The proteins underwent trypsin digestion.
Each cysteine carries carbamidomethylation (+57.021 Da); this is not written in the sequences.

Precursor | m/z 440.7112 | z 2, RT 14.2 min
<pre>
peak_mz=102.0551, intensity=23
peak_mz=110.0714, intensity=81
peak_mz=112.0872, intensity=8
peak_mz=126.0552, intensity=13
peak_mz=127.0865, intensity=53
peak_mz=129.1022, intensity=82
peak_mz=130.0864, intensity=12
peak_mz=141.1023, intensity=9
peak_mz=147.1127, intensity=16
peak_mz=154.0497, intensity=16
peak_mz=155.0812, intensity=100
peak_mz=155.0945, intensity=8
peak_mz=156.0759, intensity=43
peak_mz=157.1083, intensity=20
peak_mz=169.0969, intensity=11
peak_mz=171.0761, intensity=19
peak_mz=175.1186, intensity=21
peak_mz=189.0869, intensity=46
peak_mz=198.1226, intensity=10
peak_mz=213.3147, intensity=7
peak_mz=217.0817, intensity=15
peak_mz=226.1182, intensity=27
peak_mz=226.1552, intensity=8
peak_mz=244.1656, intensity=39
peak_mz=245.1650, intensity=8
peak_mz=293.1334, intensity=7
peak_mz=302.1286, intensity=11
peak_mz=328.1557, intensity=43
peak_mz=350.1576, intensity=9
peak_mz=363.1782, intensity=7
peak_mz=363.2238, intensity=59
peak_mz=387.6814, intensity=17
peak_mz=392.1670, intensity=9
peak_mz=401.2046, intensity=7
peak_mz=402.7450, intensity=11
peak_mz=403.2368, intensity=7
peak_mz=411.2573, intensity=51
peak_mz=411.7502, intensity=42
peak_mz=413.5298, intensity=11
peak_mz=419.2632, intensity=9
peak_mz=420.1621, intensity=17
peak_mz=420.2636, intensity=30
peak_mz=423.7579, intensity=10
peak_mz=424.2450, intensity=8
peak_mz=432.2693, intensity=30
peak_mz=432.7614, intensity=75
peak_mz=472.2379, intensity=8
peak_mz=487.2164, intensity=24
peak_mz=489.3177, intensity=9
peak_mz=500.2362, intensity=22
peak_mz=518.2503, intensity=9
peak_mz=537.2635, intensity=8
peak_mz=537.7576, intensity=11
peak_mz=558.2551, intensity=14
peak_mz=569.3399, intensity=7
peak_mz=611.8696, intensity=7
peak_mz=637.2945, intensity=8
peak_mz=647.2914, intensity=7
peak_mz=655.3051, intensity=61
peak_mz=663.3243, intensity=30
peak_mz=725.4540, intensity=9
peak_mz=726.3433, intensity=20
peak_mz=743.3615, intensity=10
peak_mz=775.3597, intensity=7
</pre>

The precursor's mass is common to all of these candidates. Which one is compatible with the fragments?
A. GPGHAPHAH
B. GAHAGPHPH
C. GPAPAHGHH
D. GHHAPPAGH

C; GPAPAHGHH. The b and y ion matches total 4 for A, 2 for B, 11 for C and 3 for D.

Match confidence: high, 99%
Fragment assignments: 110.0714: H immonium; 127.0865: a(2); 155.0812: b(2); 156.0759: y(1); 198.1226: a(3); 226.1182: b(3); 293.1334: y(2); 328.1557: y(6)++; 350.1576: y(3); 363.1782: b(8)++; 487.2164: y(4); 500.2362: int(PAHGH); 558.2551: y(5); 655.3051: y(6); 726.3433: y(7)